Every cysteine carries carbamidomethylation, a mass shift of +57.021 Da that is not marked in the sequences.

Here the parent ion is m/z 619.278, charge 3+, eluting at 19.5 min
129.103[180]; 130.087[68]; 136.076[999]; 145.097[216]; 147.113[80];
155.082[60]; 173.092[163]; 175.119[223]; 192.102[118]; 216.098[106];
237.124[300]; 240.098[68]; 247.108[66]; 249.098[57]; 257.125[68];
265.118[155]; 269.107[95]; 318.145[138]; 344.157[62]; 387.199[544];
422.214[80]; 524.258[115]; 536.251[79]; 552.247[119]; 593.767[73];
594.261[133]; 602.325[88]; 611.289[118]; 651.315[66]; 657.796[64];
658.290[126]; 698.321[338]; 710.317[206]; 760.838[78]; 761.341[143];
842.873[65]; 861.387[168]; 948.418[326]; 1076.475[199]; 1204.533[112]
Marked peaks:
136.08,Y immonium
145.10,a(2)
155.08,b(2)-H2O
173.09,b(2)
175.12,y(1)
216.10,int. SQ
237.12,int. TY-CO
247.11,int. TY-H2O
257.13,int. QQ
265.12,int. TY
318.15,b(3)-H2O
344.16,int. SQQ
387.20,y(3)
524.26,y(4)
593.77,y(10)-H2O(2+)
594.26,y(5)-NH3
611.29,y(5)
657.80,y(11)-H2O(2+)
658.29,y(11)-NH3(2+)
698.32,y(6)
710.32,y(12)(2+)
760.84,y(13)(2+)
761.34,y(13)(2+)+i
861.39,y(7)
948.42,y(8)
1076.48,y(9)
1204.53,y(10)
First choice: ATYTSQQQSYSSHPDR
Reliability: 99%
Chemical formula: C77H114N24O30
Calculated mass: 1854.8133 Da
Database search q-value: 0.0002
Measured neutral mass: 1854.812 Da
Residues the ladder does not order: A1-T2, S5-Q6, P14-D15

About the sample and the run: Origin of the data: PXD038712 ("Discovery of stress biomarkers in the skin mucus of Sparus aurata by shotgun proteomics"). The specimen is from Sparus aurata. Sample conditions: material: skin mucus; treatment: hypoxia. Proteins were subjected to digestion with trypsin. Note that the instrument was Q Exactive.